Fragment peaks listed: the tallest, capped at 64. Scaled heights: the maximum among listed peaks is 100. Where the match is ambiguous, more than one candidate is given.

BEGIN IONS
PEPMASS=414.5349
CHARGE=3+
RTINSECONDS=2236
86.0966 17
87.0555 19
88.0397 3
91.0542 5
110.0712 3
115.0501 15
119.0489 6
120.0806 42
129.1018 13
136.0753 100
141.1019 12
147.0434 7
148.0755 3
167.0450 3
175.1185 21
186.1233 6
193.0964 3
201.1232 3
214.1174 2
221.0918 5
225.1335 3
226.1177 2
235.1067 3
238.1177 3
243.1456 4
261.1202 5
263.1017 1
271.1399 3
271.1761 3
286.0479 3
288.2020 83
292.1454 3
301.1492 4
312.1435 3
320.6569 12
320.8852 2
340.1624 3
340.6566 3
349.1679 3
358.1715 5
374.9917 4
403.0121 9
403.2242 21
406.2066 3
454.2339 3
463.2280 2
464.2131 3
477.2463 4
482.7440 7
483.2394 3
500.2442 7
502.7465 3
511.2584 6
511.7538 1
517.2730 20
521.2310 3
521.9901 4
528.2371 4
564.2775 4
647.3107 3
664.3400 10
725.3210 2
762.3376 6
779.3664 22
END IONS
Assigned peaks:
mz,ion
175.1185,y1 +R
288.2020,y2 +I
403.2242,y3 +D
517.2730,y4 +N
664.3400,y5 +F
779.3664,y6 +D
511.2584,y7^2+ +K[GG]
221.0918,b2 +YG
463.2280,b3 +K[GG]
725.3210,b5 +DF
271.1761,y2-17
500.2442,y4-17
647.3107,y5-17
762.3376,y6-17
502.7465,y7-17^2+
193.0964,a2
235.1067,int. DF-28
263.1017,int. DF
358.1715,int. K[GG]D
86.0966,imm L/I
87.0555,imm N
88.0397,imm D
120.0806,imm F
136.0753,imm Y
Possible sequences:
1. YGK[GG]DFNDIR (confidence 0.99)
PTMs: a diglycine remnant of ubiquitin on K3
Chemical formula: C54H80N16O18
Monoisotopic mass: 1240.5836 Da
Intensity explained: 69%
Bonds covered: 7 of 8

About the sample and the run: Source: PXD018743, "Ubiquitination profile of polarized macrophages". The material is from Mus musculus. Recorded for this sample: material: macrophages; treatment: vehicle (PBS); extract: K-ε-GG ubiquitin remnant peptide enrichment. The proteins underwent trypsin digestion. The peptide ions were fragmented by HCD; the mass spectrometer was Q Exactive.